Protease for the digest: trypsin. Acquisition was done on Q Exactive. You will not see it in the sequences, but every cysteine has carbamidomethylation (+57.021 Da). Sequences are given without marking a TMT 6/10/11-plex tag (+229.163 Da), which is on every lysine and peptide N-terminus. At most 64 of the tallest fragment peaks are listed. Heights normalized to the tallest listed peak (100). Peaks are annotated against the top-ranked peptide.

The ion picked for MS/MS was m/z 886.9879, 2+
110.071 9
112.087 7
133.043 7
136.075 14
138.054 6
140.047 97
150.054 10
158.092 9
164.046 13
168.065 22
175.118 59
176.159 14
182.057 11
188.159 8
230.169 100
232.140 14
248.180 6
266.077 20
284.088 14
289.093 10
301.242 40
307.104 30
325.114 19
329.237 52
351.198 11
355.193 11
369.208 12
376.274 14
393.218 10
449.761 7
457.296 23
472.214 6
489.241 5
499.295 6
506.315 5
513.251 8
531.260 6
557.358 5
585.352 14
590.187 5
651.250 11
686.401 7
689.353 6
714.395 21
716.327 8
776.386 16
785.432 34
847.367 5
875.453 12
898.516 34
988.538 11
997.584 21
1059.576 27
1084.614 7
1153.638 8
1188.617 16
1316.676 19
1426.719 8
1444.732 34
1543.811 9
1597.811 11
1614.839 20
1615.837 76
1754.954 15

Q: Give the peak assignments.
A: 175.118 y1 | 489.241 y4 | 689.353 y6 | 776.386 y7 | 875.453 y8 | 988.538 y9 | 1059.576 y10 | 1188.617 y11 | 1316.676 y12 | 1444.732 y13 | 329.237 b1 | 457.296 b2 | 585.352 b3 | 714.395 b4 | 785.432 b5 | 898.516 b6 | 997.584 b7 | 1084.614 b8 | 158.092 y1-NH3 | 472.214 y4-NH3 | 1426.719 y13-H2O | 1153.638 b9-H2O | 301.242 a1 | 557.358 a3 | 686.401 a4 | 112.087 immonium R-NH3 | 230.169 tag ion

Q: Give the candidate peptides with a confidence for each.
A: VQQEALVSSLNAER
Conf.: almost certain
Not ruled out: -

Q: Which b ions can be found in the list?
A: b1, b2, b3, b4, b5, b6, b7 and b8.

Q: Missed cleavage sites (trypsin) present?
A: No missed sites.

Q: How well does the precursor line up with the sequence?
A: The mass error is -1.1 ppm, as the calculated m/z is 886.9888.

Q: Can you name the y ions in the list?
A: y1, y4, y6, y7, y8, y9, y10, y11, y12 and y13.